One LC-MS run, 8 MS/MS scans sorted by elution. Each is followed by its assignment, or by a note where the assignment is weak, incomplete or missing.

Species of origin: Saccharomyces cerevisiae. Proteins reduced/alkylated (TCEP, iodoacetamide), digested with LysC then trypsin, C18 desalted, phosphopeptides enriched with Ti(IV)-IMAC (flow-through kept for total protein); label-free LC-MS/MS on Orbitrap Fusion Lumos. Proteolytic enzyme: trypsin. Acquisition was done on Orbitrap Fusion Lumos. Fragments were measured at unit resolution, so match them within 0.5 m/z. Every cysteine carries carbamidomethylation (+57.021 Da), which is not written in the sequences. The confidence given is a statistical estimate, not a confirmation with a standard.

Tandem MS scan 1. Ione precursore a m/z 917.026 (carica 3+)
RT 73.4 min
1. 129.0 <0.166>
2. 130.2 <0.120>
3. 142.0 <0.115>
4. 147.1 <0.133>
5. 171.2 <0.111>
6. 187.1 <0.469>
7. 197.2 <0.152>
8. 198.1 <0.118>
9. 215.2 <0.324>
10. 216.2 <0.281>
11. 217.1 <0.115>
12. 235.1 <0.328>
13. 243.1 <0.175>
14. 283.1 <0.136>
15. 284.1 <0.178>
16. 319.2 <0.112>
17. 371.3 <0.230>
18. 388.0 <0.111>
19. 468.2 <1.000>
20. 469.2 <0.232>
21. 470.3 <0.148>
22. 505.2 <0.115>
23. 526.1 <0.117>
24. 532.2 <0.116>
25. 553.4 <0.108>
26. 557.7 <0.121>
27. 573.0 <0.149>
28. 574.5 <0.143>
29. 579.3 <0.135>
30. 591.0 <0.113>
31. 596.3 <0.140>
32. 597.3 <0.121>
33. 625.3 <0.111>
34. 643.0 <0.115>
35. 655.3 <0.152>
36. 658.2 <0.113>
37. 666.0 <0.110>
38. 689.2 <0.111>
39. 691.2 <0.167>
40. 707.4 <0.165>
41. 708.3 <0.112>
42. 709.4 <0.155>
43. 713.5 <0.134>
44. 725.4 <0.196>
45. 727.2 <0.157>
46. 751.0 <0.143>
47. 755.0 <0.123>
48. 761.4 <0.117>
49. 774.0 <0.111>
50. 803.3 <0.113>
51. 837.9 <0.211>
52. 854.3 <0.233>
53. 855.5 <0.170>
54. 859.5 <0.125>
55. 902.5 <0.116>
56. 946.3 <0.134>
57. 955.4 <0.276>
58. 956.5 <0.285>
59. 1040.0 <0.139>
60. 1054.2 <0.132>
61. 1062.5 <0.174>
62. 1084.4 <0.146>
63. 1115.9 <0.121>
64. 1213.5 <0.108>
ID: ITS[+79.9663]QGDLEADGS[+79.9663]SDEETEQEPHSK
Match confidence: 40%
Next best: ITSQGDLEADGS[+79.9663]S[+79.9663]DEETEQEPHSK [30%]; ITS[+79.9663]QGDLEADGSS[+79.9663]DEETEQEPHSK [15%]
The doubt is over which residue is modified.
Annotation for the first candidate:
  147.1 y1
  187.1 a2
  197.2 b2-H2O
  215.2 b2
  235.1 y4++ or b5-H3PO4++
  371.3 y3
  468.2 y4
  579.3 y5-H2O
  597.3 y5
  725.4 y6
  854.3 y7
  955.4 y8
  1084.4 y9
  1213.5 y10

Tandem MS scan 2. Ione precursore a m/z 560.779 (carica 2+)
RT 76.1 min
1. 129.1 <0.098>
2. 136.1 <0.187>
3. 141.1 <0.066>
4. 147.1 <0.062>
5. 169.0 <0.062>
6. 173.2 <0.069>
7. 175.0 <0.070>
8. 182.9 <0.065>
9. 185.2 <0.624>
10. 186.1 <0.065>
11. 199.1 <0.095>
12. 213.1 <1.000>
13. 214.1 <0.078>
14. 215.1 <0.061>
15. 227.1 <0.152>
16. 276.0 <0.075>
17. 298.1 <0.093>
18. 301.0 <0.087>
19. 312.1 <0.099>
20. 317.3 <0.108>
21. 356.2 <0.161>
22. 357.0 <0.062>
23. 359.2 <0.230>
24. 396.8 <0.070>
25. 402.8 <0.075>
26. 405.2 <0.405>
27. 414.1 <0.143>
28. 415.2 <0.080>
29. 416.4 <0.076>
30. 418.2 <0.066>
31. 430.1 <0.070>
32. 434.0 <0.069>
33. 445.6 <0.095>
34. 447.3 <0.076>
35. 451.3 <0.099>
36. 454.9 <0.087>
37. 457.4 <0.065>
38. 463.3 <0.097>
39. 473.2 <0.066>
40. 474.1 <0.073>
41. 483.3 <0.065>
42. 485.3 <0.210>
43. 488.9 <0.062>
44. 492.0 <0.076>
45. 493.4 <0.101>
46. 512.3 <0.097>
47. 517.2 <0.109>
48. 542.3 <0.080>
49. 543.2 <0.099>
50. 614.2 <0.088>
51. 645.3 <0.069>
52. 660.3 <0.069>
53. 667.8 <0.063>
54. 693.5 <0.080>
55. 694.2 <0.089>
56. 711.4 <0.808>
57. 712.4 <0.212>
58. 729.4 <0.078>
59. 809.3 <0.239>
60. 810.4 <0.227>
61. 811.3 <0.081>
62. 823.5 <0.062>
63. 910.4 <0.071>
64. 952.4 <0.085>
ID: IVVPEGS[+79.9663]PSR
Match confidence: 98%
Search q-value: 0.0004
Residues the ladder does not order: I1-V2, P4-S7, P8-S9
Annotation:
  175.0 y1
  185.2 a2
  213.1 b2
  312.1 b3
  356.2 y7-H3PO4++
  359.2 y3
  405.2 y7++
  454.9 y8++
  485.3 y5-H3PO4
  694.2 y6-H2O
  711.4 y7-H3PO4
  809.3 y7

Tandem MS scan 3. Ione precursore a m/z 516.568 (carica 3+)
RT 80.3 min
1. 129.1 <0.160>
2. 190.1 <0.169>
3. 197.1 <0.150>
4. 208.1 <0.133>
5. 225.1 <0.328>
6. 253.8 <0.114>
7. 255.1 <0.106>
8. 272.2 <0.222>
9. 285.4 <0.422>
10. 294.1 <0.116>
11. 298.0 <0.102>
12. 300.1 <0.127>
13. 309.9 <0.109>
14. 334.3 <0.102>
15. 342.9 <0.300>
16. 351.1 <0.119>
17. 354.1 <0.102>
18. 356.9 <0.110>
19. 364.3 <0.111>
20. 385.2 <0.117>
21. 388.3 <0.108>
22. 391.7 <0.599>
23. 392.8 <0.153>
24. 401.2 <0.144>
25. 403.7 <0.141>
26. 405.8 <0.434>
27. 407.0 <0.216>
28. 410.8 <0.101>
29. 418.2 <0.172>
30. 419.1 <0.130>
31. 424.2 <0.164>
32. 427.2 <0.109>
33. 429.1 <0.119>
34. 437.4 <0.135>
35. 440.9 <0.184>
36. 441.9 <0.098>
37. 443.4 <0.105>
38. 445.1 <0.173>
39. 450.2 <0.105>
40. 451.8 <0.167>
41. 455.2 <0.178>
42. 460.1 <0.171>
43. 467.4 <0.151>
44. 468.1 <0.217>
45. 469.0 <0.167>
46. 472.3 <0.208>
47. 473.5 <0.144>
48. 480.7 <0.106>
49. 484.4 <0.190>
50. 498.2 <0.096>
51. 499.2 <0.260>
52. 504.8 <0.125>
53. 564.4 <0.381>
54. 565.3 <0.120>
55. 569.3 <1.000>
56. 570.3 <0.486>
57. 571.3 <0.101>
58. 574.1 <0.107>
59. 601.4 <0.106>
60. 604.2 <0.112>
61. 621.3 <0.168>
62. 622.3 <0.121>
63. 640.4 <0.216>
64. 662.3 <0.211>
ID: SHS[+79.9663]LVS[+79.9663]HAPSIPR
Match confidence: 95%
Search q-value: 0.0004
Residues the ladder does not order: S1-H2, S3-V5, S6-H7, P12-R13
Annotation:
  197.1 a2
  225.1 b2
  255.1 y2-NH3
  272.2 y2
  285.4 y5++
  294.1 b3-H3PO4
  385.2 y3
  405.8 b7-H3PO4++
  472.3 y4
  569.3 y5
  570.3 y5 M+1
  604.2 b5
  640.4 y6
  662.3 y11++

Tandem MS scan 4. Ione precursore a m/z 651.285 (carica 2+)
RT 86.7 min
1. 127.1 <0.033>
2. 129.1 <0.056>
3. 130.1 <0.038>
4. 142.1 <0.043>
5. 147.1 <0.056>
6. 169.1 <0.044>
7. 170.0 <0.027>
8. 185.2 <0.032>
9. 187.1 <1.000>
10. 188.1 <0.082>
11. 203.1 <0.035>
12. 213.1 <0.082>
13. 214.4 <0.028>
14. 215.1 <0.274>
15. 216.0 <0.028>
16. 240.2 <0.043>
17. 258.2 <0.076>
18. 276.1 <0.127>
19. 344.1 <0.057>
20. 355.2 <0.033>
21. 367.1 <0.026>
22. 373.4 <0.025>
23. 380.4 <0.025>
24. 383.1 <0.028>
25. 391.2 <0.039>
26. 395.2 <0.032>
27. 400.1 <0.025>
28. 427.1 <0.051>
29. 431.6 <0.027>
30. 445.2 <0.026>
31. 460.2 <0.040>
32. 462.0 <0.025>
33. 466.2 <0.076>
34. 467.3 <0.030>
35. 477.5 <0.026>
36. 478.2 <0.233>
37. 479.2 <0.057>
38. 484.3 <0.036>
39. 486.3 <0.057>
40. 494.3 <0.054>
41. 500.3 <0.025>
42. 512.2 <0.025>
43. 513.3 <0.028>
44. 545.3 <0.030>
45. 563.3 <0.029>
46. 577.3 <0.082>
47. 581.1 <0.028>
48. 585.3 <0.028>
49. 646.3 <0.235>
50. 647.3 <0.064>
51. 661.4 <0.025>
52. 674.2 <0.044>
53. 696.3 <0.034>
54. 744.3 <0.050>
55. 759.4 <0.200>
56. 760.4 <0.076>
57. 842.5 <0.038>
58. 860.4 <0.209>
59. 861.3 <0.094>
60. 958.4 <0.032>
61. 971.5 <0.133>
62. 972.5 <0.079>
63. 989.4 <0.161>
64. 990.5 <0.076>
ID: DVETLS[+79.9663]VSDEK
Match confidence: 98%
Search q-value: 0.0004
Residues the ladder does not order: D1-V2
Annotation:
  129.1 y1-H2O
  147.1 y1
  187.1 a2
  215.1 b2
  258.2 y2-H2O
  276.1 y2
  344.1 b3
  391.2 y3
  427.1 b4-H2O
  445.2 b4
  460.2 y4-H2O
  478.2 y4
  479.2 y4 M+1
  577.3 y5
  646.3 y6-H3PO4
  647.3 y6-H3PO4 M+1
  744.3 y6
  759.4 y7-H3PO4
  760.4 y7-H3PO4 M+1
  860.4 y8-H3PO4
  861.3 y8-H3PO4 M+1
  958.4 y8
  989.4 y9-H3PO4
  990.5 y9-H3PO4 M+1

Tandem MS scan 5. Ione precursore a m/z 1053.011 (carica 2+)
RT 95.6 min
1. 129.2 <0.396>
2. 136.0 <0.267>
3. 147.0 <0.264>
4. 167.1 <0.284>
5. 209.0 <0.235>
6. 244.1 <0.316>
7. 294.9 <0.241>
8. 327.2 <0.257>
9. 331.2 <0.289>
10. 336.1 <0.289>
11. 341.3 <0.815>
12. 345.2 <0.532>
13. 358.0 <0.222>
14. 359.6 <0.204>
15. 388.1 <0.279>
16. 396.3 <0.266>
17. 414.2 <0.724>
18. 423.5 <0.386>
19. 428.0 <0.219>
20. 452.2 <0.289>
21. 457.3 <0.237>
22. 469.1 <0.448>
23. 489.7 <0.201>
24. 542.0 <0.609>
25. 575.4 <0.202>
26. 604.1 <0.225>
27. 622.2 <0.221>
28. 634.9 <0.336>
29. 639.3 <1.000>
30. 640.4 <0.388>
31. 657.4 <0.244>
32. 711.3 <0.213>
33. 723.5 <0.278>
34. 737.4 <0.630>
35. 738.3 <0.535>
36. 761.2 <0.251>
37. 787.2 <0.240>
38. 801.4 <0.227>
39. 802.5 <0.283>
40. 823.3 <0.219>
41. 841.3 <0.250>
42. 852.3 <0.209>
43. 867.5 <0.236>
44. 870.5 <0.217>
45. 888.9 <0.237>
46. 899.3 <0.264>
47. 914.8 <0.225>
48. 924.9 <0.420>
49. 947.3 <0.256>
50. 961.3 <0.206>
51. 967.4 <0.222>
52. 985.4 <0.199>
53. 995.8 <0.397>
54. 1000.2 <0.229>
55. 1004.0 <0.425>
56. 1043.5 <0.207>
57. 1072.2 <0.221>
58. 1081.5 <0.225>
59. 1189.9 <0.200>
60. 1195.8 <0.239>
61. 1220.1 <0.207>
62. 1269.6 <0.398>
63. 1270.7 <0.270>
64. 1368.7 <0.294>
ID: KPQDPNFEAIEVPQS[+79.9663]PTK
Match confidence: 98%
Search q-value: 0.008
Residues the ladder does not order: K1-D4, P5-E8, A9-E11, P13-S15, P16-T17
Annotation:
  129.2 y1-H2O
  147.0 y1
  327.2 y3-H2O
  345.2 y3
  414.2 y4-H3PO4
  452.2 b4-NH3
  469.1 b4
  575.4 y10++
  622.2 y5-H2O
  639.3 y6-H3PO4
  737.4 y6
  867.5 y8-H3PO4
  1004.0 precursor-H3PO4++
  1269.6 b11
  1270.7 b11 M+1
  1368.7 b12

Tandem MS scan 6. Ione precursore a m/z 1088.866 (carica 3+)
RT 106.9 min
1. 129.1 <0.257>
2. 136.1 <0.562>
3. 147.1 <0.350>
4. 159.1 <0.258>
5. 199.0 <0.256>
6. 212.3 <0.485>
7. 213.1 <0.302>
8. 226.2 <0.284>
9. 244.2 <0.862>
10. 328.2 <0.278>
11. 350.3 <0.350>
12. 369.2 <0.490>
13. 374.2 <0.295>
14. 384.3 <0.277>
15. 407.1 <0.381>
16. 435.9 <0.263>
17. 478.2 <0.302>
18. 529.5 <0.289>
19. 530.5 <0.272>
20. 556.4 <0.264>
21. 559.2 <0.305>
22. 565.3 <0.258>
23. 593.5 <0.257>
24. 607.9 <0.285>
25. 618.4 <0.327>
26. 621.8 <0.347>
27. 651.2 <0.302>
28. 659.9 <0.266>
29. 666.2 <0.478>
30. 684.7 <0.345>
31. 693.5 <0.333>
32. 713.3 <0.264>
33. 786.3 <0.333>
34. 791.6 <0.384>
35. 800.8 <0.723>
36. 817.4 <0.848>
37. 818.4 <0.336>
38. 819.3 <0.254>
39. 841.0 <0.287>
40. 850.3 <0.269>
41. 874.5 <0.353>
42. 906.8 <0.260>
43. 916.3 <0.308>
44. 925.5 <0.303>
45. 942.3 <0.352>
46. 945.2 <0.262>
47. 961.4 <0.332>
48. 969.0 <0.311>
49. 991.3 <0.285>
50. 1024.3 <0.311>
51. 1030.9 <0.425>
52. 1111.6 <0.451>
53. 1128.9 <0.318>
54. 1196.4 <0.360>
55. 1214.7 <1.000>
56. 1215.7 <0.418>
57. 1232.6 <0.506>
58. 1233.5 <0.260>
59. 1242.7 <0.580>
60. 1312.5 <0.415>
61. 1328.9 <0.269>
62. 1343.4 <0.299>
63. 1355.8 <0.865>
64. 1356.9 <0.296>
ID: LNLHPTPTPGTIIPNPDSS[+79.9663]PSSGSPTSSAAQR
Match confidence: 25%
Next best: LNLHPTPTPGTIIPNPDSSPSSGS[+79.9663]PTSSAAQR [25%]; LNLHPTPTPGTIIPNPDSSPSS[+79.9663]GSPTSSAAQR [25%]; LNLHPTPTPGTIIPNPDSSPS[+79.9663]SGSPTSSAAQR [10%]; none of these [15%]
The doubt is over which residue is modified.
Annotation for the first candidate:
  374.2 y3
  478.2 b4
  565.3 b11++
  621.8 b12++
  817.4 y8
  818.4 y8 M+1
  841.0 y17-H2O++
  850.3 y17++
  874.5 b8
  906.8 y18++ or y19-H3PO4++
  961.4 y10
  1111.6 b11-H2O
  1196.4 y24++
  1232.6 y13
  1233.5 y13 M+1
  1242.7 b12
  1355.8 b13
  1356.9 b13 M+1

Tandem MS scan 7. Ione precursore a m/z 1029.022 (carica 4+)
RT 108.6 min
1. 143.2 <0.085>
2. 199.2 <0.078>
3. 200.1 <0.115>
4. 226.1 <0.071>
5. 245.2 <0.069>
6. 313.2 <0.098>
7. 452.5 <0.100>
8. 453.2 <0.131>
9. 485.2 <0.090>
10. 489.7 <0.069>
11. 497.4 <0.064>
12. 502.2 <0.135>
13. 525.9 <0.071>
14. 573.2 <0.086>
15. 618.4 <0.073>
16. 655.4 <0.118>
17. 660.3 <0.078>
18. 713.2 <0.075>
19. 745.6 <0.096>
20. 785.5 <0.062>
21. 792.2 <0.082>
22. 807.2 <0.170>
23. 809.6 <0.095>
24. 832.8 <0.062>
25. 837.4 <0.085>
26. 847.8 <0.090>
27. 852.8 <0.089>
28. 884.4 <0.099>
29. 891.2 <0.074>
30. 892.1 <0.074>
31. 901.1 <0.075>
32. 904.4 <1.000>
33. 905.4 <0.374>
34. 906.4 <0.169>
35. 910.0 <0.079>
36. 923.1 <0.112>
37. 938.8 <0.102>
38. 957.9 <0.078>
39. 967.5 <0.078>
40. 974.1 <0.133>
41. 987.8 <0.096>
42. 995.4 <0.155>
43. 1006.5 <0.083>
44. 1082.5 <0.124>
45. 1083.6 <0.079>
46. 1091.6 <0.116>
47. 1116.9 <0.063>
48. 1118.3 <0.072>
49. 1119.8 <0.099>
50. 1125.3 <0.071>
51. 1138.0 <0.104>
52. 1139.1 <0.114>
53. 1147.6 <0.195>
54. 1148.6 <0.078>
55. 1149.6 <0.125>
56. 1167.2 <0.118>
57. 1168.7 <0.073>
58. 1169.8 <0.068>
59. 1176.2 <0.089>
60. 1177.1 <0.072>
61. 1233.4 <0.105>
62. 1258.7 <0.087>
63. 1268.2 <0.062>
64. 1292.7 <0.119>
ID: AVITNRPGSVSPIKS[+79.9663]PTSNFTTNTTQSVGSVPFSAPTER
Match confidence: 60%
Next best: AVITNRPGSVSPIKSPTS[+79.9663]NFTTNTTQSVGSVPFSAPTER [10%]; AVITNRPGSVSPIKSPT[+79.9663]SNFTTNTTQSVGSVPFSAPTER [5%]; none of these [25%]
The doubt is over which residue is modified.
Annotation for the first candidate:
  143.2 a2
  485.2 y4-NH3
  502.2 y4
  573.2 y5
  655.4 b6
  660.3 y6
  745.6 b15-H3PO4++
  904.4 y8
  905.4 y8 M+1
  995.4 b10
  1082.5 b11
  1083.6 b11 M+1
  1118.3 b21++
  1119.8 b22-H3PO4++
  1147.6 y11
  1148.6 y11 M+1
  1168.7 b22++
  1292.7 b13

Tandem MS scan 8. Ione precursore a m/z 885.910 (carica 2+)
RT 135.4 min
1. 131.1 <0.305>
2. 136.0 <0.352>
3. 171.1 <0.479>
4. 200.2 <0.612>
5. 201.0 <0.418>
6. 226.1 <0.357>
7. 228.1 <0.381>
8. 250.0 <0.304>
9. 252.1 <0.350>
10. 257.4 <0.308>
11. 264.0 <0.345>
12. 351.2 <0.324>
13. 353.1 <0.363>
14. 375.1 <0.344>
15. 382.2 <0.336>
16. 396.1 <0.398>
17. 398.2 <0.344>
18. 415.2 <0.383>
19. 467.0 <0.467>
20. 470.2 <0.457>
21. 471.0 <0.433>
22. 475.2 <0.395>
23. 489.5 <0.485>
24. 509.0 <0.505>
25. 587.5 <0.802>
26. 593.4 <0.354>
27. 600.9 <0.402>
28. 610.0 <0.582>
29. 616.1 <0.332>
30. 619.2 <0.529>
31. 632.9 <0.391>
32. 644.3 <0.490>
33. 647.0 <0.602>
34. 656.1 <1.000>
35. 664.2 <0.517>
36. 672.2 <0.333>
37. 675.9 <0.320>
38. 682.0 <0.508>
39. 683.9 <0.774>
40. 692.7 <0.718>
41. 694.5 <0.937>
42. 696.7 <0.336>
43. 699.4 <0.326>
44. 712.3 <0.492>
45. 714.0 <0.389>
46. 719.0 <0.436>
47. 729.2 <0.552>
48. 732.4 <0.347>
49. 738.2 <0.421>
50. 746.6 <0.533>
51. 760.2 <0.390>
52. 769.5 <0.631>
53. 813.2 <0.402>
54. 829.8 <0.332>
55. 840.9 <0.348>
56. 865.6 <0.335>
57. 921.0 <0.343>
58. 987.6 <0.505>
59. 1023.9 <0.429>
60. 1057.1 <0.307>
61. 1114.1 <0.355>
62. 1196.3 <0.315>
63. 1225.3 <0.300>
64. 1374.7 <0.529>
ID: S[+79.9663]NSTSNLFALSSTFSK
Match confidence: 80%
Next best: none of these [20%]
Annotation:
  264.0 b2-H2O
  351.2 b3-H2O
  470.2 b4
  656.1 y6
  769.5 y7
  987.6 y9